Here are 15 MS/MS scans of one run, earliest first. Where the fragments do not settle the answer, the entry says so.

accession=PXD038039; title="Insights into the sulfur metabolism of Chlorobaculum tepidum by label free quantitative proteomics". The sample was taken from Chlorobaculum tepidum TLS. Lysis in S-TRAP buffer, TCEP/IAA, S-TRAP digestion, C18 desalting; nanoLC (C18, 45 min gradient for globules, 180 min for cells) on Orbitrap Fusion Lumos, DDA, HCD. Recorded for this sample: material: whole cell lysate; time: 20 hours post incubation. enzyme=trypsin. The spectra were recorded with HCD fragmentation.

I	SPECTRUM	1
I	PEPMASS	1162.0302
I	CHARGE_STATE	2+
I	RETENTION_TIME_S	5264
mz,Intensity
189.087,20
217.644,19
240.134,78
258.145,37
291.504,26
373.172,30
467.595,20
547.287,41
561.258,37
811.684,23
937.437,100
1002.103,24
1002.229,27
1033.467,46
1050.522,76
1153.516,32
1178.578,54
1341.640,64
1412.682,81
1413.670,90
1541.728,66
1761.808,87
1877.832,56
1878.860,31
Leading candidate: STEKDGYEAYQLGFGERDEK via the M+1 peak
Estimated probability: 0.90
Explained intensity: 60%; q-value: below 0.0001
Peaks accounted for: 937.437 is y8, 1761.808 is y15, 1412.682 is y12, 1050.522 is y9, 1541.728 is y13, 1341.640 is y11, 1178.578 is y10, 547.287 is y4, 561.258 is b5, 258.145 is y2-H2O, 373.172 is y3-H2O, 189.087 is b2

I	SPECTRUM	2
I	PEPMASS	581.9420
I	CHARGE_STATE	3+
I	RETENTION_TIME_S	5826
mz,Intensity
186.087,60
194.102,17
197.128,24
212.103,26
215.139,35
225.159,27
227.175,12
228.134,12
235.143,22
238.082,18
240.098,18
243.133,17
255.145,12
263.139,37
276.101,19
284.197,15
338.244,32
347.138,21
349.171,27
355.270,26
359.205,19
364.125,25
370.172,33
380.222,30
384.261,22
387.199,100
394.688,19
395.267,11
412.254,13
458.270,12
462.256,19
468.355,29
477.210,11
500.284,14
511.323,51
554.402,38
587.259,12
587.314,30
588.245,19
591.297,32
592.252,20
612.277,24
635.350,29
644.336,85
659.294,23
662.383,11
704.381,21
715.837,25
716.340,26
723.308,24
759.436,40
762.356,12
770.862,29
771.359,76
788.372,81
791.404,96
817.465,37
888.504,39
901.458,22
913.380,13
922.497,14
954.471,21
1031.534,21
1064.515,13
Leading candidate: GQQLED[Dehydrated]HYFGSIPDR
Estimated probability: 0.60
Runners-up: GQQLE[Dehydrated]DHYFGSIPDR (0.30)
Localization is not certain.
Peaks accounted for, assuming the first: 387.199 is y3, 791.404 is y7, 644.336 is y6, 771.359 is y13-NH3++, 186.087 is b2, 370.172 is y3-NH3, 587.314 is y5, 770.862 is y13-H2O++, 716.340 is y12++ isotope, 715.837 is y12++, 364.125 is int ED[Dehydrated]H, 659.294 is y11++, 954.471 is y8, 194.102 is y3++, 500.284 is y4, 477.210 is b8++

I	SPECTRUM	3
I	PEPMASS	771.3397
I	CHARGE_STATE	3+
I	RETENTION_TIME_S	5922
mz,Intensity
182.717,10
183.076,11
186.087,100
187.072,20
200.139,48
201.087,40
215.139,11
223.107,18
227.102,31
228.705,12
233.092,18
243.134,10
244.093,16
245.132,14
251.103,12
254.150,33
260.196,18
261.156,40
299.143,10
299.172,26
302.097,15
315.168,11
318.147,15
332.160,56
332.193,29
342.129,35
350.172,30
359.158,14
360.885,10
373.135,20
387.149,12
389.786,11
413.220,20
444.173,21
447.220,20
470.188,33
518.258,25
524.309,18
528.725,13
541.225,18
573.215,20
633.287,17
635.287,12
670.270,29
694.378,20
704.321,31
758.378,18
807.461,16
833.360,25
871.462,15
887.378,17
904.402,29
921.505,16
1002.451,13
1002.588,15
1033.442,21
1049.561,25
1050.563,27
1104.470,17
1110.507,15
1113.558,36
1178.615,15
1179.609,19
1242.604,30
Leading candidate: YSVMLGSPEDQAEAEADADAKN via the M+1 peak
Estimated probability: 0.99
Explained intensity: 42%; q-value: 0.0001
Peaks accounted for: 332.160 is b3-H2O, 261.156 is y2, 342.129 is int PED, 470.188 is int PEDQ, 704.321 is y7, 350.172 is b3, 670.270 is int PEDQAE, 332.193 is y3, 904.402 is y9, 833.360 is y8, 518.258 is y5, 444.173 is int EDQA, 1033.442 is y10, 447.220 is y4, 373.135 is int EDQ, 233.092 is b2-H2O, 541.225 is int PEDQA, 223.107 is a2, 887.378 is y9-NH3, 633.287 is y6, 302.097 is int DAD, 318.147 is int SVM, 387.149 is int AEAD, 251.103 is b2, 315.168 is y3-NH3

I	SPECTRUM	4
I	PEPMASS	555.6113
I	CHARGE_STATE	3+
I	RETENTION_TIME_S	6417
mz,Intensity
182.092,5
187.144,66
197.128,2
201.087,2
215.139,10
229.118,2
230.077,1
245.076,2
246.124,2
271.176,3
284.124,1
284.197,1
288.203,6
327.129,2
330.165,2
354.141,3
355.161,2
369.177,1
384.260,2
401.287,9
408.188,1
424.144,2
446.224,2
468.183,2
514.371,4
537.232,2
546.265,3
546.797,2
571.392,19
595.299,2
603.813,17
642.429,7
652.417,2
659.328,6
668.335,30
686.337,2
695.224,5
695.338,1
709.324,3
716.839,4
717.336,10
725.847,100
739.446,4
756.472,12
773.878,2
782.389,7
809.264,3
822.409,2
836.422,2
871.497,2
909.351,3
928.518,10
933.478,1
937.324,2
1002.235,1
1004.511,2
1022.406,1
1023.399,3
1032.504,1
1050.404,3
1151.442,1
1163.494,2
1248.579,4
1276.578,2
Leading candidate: unassigned

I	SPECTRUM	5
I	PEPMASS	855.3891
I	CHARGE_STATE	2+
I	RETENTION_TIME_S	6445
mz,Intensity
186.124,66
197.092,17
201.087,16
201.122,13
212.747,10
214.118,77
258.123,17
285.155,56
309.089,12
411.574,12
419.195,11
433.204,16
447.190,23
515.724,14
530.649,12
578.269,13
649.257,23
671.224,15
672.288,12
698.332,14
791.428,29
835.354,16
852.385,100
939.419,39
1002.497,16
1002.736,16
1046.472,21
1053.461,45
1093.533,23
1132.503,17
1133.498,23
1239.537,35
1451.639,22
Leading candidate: NVAWWNSPN[Ammonia-loss]GPANDGK
Estimated probability: 0.35
Peaks accounted for: 852.385 is y9, 214.118 is b2, 186.124 is a2, 285.155 is b3, 1053.461 is y11, 939.419 is y10, 1239.537 is y12, 258.123 is int AW, 197.092 is b2-NH3, 433.204 is y4, 835.354 is y9-NH3

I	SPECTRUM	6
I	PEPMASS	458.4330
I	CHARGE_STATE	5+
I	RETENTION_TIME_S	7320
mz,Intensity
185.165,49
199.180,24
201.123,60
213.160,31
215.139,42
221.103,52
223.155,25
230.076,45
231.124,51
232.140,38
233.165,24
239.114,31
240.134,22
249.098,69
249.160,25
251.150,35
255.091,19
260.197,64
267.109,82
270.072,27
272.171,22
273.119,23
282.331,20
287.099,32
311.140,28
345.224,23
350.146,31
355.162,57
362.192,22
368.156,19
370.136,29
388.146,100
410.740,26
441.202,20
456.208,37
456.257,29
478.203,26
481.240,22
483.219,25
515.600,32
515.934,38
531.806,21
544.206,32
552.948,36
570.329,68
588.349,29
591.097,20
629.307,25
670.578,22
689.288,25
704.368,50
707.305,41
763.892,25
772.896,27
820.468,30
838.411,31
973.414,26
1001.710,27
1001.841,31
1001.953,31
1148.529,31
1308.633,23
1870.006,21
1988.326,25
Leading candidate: TGNDLIEHTEDGGKHIFYIK via the M+1 peak
Estimated probability: 0.90
Explained intensity: 33%; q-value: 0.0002
Peaks accounted for: 388.146 is b4, 570.329 is y4, 260.197 is y2, 704.368 is y12++, 230.076 is int DGG, 515.934 is y13+++ isotope, 515.600 is y13+++, 287.099 is int GND, 350.146 is int EHT-H2O, 820.468 is y6, 370.136 is b4-H2O, 772.896 is y13++, 410.740 is y6++, 763.892 is y13-H2O++, 483.219 is b5-H2O, 273.119 is b3, 481.240 is int IEHT, 531.806 is y9++, 368.156 is int EHT

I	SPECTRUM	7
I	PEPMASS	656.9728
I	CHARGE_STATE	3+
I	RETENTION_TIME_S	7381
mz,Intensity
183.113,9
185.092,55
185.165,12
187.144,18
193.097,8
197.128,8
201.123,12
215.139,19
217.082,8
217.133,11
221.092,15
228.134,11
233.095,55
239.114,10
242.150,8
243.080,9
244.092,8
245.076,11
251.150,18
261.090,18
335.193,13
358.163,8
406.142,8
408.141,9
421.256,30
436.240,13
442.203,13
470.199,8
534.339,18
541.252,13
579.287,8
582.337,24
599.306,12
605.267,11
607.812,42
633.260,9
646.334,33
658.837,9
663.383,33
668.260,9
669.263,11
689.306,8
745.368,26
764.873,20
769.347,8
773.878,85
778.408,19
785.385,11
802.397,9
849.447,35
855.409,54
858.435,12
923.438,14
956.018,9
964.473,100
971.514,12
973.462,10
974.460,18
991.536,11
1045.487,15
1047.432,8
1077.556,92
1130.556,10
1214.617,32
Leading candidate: IM[Oxidation]DEYVAGVSTWYTTSK via the M+2 peak
Estimated probability: 0.70
Peaks accounted for: 974.460 is y8 isotope, 335.193 is y3, 436.240 is y4, 599.306 is y5, 669.263 is b5 isotope, 785.385 is y6, 973.462 is y8, 668.260 is b5, 197.128 is b2-CH4SO

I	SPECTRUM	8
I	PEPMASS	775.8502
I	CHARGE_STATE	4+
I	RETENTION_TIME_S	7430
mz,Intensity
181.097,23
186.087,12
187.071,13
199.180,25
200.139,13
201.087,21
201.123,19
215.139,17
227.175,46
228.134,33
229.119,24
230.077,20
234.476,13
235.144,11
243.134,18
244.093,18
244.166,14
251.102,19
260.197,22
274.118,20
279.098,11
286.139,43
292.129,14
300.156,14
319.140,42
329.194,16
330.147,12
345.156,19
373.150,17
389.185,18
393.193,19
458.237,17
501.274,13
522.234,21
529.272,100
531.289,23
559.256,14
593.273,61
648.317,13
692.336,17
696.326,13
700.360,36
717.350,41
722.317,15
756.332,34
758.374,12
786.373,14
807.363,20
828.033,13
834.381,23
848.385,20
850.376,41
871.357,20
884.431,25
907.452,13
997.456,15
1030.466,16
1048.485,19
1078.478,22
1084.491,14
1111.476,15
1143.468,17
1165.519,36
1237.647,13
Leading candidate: GNFAAEDNIGVLYEHGQGVEQDYAEAM[Oxidation]R via the M+1 peak
Estimated probability: 0.90
Explained intensity: 29%; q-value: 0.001
Peaks accounted for: 529.272 is y5-CH4SO, 593.273 is y5, 319.140 is b3, 756.332 is y6, 522.234 is y4, 807.363 is b15-NH3++, 871.357 is y7, 393.193 is y3, 458.237 is y4-CH4SO, 373.150 is b4-NH3, 692.336 is y6-CH4SO, 329.194 is y3-CH4SO, 997.456 is y17-H2O++, 1084.491 is y19++

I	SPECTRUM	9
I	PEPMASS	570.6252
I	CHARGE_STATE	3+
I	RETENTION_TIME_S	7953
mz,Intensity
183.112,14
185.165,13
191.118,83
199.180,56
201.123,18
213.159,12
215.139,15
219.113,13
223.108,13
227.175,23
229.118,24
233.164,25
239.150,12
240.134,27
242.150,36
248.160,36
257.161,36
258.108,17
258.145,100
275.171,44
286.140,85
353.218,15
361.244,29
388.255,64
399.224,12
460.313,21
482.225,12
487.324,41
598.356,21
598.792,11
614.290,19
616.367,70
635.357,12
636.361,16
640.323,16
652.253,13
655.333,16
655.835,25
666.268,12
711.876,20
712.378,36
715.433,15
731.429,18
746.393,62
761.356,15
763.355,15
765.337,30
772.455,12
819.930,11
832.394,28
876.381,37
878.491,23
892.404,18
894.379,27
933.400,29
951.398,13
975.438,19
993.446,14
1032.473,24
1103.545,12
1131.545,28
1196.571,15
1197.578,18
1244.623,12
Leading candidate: DGIILNDETVEVLQK, carrying an aluminium ion in place of three protons (+23.958 Da) at an undetermined site
Estimated probability: 0.90
Peaks accounted for: 258.145 is a3, 286.140 is b3, 616.367 is y5, 388.255 is y3, 275.171 is y2, 487.324 is y4, 257.161 is y2-H2O, 765.337 is b7, 894.379 is b8, 598.356 is y5-H2O, 715.433 is y6, 399.224 is b4

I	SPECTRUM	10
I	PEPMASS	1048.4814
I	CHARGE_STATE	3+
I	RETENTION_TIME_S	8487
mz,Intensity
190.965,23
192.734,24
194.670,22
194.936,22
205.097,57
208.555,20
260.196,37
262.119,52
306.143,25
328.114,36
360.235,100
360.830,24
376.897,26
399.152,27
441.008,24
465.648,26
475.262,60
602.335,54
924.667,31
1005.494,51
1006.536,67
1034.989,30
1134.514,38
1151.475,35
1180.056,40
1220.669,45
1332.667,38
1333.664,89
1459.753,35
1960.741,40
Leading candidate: GFGFVEM[Oxidation]PDDAEANEAISQLNESSLN[Deamidated]GRK via the M+1 peak
Estimated probability: 0.50
Peaks accounted for: 360.235 is y3, 1333.664 is y12, 475.262 is y4, 205.097 is b2, 262.119 is b3, 1005.494 is y9, 1180.056 is y22++, 328.114 is int PDD, 399.152 is int PDDA

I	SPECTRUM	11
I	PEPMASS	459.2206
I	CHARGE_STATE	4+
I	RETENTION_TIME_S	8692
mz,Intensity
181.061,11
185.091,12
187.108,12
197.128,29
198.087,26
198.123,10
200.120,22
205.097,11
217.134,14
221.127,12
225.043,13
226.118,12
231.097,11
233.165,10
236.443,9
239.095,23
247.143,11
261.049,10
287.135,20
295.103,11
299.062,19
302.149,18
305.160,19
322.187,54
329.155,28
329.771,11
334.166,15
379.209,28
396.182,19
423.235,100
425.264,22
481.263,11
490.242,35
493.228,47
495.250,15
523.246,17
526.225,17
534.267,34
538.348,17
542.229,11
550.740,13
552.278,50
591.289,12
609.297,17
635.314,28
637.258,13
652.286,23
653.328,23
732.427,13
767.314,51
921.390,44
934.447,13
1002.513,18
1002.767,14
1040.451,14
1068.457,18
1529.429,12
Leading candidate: AAIGSVEDPGFLTETFR plus an aluminium ion in place of three protons (+23.958 Da), site not determined
Estimated probability: 0.90
Peaks accounted for: 423.235 is y3, 322.187 is y2, 767.314 is b8, 552.278 is y4, 921.390 is b10, 534.267 is y4-H2O, 635.314 is y5-H2O, 653.328 is y5, 652.286 is b7, 305.160 is y2-NH3, 302.149 is int PGF, 1068.457 is b11

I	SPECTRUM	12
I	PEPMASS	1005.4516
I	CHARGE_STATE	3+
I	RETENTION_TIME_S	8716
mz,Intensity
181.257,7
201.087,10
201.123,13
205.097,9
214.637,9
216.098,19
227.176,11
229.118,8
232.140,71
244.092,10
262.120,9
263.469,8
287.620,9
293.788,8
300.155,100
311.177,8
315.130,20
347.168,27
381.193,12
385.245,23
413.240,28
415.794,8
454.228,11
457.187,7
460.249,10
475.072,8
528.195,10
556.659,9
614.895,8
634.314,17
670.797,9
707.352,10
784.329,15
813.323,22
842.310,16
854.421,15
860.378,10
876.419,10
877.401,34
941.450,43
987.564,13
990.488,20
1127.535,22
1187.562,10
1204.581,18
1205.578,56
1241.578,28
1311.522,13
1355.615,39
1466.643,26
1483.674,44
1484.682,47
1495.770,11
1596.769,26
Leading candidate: GFGFVEM[Oxidation]PDDAEANEAISQLNESSLN[Deamidated]GR
Estimated probability: 0.90
Precursor mass error: +2.7 ppm; Explained intensity: 31%; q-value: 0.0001
Peaks accounted for: 232.140 is y2, 1205.578 is y11, 877.401 is y8, 347.168 is y3, 315.130 is int EAN, 990.488 is y9, 634.314 is y6, 784.329 is b7, 1311.522 is b12, 528.195 is int PDDAE, 860.378 is y8-NH3, 460.249 is y4, 1187.562 is y11-H2O, 262.120 is b3, 205.097 is b2

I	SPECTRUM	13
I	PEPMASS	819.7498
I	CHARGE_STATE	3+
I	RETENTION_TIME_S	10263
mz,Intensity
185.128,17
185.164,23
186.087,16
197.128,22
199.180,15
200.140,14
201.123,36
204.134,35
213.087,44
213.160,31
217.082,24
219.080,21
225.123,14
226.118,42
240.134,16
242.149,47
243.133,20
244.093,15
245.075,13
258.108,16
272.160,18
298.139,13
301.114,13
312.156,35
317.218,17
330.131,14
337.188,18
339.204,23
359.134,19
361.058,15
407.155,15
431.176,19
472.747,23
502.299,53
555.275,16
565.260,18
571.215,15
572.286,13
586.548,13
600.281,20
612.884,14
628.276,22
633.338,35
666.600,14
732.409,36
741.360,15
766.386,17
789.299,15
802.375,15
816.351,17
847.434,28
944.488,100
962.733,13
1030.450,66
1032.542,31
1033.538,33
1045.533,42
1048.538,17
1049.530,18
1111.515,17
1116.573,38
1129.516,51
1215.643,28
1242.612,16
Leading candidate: IQN[Deamidated]GWTDVDVIVATPDVMGQLGK
Estimated probability: 0.95
Precursor mass error: +0.7 ppm; Explained intensity: 63%; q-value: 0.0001
Peaks accounted for: 944.488 is y9, 1030.450 is b9, 502.299 is y5, 1129.516 is b10, 242.149 is b2, 213.087 is int PD, 1045.533 is y10, 1116.573 is y11, 732.409 is y7, 204.134 is y2, 312.156 is int PDV, 633.338 is y6, 213.160 is int VI, 847.434 is y8, 1215.643 is y12, 217.082 is int TD, 185.164 is int VI-CO, 472.747 is y9++, 628.276 is int PDVMGQ, 600.281 is b5, 359.134 is int N[Deamidated]GW, 431.176 is int TDVD, 272.160 is int VAT, 1111.515 is b10-H2O, 816.351 is b7, 317.218 is y3, 1242.612 is b11, 186.087 is int GQ, 244.093 is int QN[Deamidated], 225.123 is b2-NH3, 330.131 is int DVD, 301.114 is int QN[Deamidated]G, 572.286 is a5

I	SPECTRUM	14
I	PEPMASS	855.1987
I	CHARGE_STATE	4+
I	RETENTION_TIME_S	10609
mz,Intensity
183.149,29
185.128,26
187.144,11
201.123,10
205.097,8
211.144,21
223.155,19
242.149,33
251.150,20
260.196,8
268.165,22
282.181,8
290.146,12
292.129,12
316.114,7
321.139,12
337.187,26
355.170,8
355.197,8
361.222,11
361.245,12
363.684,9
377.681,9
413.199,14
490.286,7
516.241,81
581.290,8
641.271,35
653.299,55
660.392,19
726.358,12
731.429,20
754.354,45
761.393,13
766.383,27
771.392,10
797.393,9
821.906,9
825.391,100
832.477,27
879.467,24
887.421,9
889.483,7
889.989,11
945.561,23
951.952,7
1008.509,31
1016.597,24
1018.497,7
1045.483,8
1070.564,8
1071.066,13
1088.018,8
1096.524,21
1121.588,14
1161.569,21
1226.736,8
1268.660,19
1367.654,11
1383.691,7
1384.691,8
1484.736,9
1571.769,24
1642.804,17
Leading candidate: none found

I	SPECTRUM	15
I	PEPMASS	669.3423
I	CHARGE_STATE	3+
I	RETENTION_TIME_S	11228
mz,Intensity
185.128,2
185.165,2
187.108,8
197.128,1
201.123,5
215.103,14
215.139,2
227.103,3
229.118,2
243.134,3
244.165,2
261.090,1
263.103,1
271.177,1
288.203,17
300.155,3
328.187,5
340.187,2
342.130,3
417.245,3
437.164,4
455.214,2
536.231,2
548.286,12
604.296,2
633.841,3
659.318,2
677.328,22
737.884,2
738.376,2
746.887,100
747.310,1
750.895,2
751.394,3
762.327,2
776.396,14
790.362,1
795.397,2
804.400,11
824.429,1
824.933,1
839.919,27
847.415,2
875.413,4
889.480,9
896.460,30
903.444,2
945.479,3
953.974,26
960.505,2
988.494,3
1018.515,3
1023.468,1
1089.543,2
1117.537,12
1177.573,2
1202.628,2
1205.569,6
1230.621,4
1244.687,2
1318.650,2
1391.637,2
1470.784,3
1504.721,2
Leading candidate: VDIADPELLELVEMELR + a sodium ion in place of a proton (+21.982 Da) (site open)
Estimated probability: 0.90
Peaks accounted for: 746.887 is y12++, 896.460 is y15++, 839.919 is y14++, 953.974 is y16++, 677.328 is y5, 288.203 is y2, 776.396 is y6, 215.103 is b2, 1117.537 is b10, 548.286 is y4, 804.400 is y13++, 889.480 is y7, 187.108 is a2, 201.123 is int DI-CO, 328.187 is b3, 1230.621 is b11, 875.413 is b8, 1018.515 is y8, 988.494 is b9, 243.134 is int LE, 417.245 is y3, 300.155 is int DIA, 738.376 is y12-NH3++, 229.118 is int DI, 604.296 is int PE[Cation:Na]LLE, 737.884 is y12-H2O++, 1202.628 is a11, 215.139 is int LE-CO, 847.415 is a8, 1089.543 is a10, 1244.687 is y10, 659.318 is y5-H2O, 762.327 is b7, 185.128 is int IA, 960.505 is a9, 795.397 is y13-H2O++, 271.177 is y2-NH3, 261.090 is int EM